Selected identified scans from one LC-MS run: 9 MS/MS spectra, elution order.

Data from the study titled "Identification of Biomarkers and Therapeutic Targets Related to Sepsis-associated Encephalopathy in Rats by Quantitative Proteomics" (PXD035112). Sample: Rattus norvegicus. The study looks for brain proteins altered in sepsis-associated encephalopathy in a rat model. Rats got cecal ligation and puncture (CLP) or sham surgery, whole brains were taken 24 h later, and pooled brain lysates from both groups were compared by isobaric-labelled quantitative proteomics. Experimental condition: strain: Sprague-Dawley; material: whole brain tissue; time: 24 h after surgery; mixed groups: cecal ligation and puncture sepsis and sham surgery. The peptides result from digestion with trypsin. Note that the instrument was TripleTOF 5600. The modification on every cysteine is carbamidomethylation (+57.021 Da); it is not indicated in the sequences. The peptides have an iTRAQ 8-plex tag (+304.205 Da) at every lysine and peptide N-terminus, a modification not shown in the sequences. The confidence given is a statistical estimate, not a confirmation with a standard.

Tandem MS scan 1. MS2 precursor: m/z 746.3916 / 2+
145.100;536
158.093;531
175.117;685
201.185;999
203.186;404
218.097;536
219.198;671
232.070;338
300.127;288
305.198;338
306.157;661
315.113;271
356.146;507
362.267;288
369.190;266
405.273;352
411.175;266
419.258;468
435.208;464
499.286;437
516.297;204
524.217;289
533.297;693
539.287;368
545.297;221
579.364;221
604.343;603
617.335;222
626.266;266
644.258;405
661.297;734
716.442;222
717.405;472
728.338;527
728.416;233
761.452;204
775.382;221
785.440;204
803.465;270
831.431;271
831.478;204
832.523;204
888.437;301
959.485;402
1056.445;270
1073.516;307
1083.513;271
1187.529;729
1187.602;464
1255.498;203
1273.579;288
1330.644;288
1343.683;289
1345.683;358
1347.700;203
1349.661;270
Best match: NNALNPEEMR (very strong, 99%)
Assigned peaks: y1-NH3 158.093; y1 175.117; y2 306.157; internal PEE 356.146; b1 419.258; y3 435.208; b2 533.297; b3 604.343; y5-NH3 644.258; y5 661.297; b5 831.478; y7 888.437; y8 959.485; y9 1073.516

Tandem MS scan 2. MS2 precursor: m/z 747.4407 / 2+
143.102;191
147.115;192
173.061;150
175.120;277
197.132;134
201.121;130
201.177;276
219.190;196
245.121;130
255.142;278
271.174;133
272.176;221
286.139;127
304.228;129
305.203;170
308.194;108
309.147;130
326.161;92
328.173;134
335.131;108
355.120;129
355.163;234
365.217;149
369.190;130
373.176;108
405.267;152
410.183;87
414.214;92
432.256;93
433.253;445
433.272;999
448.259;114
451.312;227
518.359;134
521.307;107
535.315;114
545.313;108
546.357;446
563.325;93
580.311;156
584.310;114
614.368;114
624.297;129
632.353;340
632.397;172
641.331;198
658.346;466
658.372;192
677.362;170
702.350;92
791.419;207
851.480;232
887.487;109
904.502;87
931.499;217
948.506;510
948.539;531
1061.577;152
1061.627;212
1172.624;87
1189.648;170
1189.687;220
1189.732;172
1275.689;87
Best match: QLPPLGPTNPR (very strong, 99%)
Assigned peaks: y1 175.120; y2-NH3 255.142; y2 272.176; y3-NH3 369.190; b1 433.272; a2 518.359; b2 546.357; internal PPLGPT 563.325; internal PLGPTN 580.311; y5 584.310; y6 641.331; y8 851.480; y9-NH3 931.499; y9 948.539; y10 1061.627

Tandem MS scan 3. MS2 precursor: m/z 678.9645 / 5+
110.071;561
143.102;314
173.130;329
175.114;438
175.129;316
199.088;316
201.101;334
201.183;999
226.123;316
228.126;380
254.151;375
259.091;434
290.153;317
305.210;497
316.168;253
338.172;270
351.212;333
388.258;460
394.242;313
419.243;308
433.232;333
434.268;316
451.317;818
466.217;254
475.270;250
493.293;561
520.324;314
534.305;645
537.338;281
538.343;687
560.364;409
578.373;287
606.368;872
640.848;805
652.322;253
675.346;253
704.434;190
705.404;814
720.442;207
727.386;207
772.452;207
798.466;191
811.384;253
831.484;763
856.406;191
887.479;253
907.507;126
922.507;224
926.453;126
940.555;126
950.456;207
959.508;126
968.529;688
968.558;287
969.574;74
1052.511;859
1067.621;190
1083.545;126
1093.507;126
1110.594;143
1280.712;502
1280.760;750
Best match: TSLPQHVVNPPVGAAAAGTSGSSLDSFSK (strong, 90%)
Assigned peaks: Imm-H 110.071; internal PVG 254.151; whole tag 305.210; y1 451.317; b2 493.293; b7^2 534.305; y2 538.343; a3 578.373; b3 606.368; y4 772.452; b5 831.484; y5 887.479; b16^2 922.507; a6 940.555; b6 968.558; b7 1067.621; b9 1280.712

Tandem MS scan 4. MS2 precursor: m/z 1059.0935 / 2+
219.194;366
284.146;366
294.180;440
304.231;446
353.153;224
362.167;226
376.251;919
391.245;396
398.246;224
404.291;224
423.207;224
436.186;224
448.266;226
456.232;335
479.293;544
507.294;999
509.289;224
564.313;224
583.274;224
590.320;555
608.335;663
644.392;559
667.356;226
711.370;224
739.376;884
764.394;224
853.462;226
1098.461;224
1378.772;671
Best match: AMTMPPVSQPEGSIVLR (strong, 90%)
Assigned peaks: internal PPV 294.180; b1 376.251; a2 479.293; b2 507.294; b3-H2O 590.320; b3 608.335; b4 739.376; y8-NH3 853.462; y13 1378.772

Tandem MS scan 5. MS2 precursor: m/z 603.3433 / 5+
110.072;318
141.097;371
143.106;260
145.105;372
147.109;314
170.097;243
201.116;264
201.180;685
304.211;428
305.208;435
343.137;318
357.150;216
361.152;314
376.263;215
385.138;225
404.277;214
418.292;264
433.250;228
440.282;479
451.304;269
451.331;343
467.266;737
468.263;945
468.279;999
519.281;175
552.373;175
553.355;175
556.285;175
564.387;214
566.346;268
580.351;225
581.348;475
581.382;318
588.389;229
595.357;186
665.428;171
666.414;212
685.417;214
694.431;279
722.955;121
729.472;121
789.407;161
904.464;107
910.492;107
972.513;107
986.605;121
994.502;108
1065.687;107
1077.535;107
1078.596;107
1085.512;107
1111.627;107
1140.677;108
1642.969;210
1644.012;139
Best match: YIINTADICTVIVDKPHK (strong, 90%)
Assigned peaks: Imm-H 110.072; internal CTV 361.152; a1 440.282; b1 468.279; a2 553.355; y2 588.389; y6^2 666.414; y3 685.417; b3 694.431; y7^2 722.955

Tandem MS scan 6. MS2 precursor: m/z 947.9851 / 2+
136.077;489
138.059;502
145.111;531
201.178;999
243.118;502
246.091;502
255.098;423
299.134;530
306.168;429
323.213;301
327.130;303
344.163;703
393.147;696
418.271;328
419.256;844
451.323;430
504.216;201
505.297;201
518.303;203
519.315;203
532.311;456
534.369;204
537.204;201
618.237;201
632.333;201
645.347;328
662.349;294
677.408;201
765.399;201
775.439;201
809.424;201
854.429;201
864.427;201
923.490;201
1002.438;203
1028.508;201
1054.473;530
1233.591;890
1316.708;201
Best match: NQDFMNVYYQIR (strong, 90%)
Assigned peaks: Imm-Y 136.077; b1 419.256; a2 519.315; b3 662.349; b4 809.424; b6 1054.473; y9 1233.591

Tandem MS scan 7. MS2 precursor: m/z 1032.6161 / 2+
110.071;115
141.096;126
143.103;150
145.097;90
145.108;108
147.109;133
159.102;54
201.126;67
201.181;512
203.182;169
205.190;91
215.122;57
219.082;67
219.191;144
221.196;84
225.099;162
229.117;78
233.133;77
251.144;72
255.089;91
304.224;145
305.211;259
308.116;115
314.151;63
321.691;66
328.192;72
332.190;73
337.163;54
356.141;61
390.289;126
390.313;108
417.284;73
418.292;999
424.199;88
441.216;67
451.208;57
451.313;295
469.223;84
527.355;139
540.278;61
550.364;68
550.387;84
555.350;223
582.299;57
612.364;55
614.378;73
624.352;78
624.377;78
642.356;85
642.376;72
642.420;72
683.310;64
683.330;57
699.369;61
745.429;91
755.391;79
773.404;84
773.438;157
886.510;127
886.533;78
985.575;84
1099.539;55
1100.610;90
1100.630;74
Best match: LHSMIVDLDSVVK (very strong, 99%)
Assigned peaks: Imm-H 110.071; whole tag 305.211; b1 418.292; y1 451.313; internal HSMI 469.223; a2 527.355; y2 550.387; b2 555.350; a3 614.378; b3-H2O 624.377; b3 642.376; b10-H2O^2 699.369; a4 745.429; b4 773.438; b5 886.510; b6 985.575; b7 1100.610

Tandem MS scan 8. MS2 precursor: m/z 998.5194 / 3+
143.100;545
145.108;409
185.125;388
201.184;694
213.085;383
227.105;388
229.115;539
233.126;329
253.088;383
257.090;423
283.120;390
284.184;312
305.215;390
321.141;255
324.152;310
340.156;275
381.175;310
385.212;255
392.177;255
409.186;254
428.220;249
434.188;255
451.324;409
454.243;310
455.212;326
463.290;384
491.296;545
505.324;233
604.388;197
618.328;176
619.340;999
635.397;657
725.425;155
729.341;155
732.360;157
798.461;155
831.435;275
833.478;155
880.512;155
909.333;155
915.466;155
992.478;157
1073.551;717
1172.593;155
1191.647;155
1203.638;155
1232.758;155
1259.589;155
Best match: WQPDIEWAEQFSGAVM[+15.9949]YPSK (strong, 90%)
Assigned peaks: y1 451.324; internal PDIE 455.212; a1 463.290; b1 491.296; b2 619.340; y3 635.397; y4 798.461; b4 831.435; p-H2O^3 992.478; b6 1073.551

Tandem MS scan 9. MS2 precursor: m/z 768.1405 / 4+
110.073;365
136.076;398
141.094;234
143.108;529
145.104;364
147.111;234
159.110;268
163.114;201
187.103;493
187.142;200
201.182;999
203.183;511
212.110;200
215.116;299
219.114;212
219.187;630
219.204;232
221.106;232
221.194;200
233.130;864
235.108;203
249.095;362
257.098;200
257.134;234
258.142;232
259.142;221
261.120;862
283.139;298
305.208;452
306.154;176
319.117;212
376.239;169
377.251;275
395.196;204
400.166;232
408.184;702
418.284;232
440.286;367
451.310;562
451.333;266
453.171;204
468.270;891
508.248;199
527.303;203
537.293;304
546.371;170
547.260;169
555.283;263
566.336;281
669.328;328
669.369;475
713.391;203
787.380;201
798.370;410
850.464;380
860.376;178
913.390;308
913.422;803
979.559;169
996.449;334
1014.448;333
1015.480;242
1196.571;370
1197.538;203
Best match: YSNEDTLSVALPYFWEHFDK (strong, 90%)
Assigned peaks: Imm-H 110.073; Imm-Y 136.076; internal SVA 258.142; whole tag 305.208; internal PYF 408.184; y1 451.310; b1 468.270; a2 527.303; b2-H2O 537.293; y2 566.336; b3 669.328; y3 713.391; b4 798.370; y4 850.464; b5 913.422; b6-H2O 996.449; b6 1014.448; b8-H2O 1196.571; b8-NH3 1197.538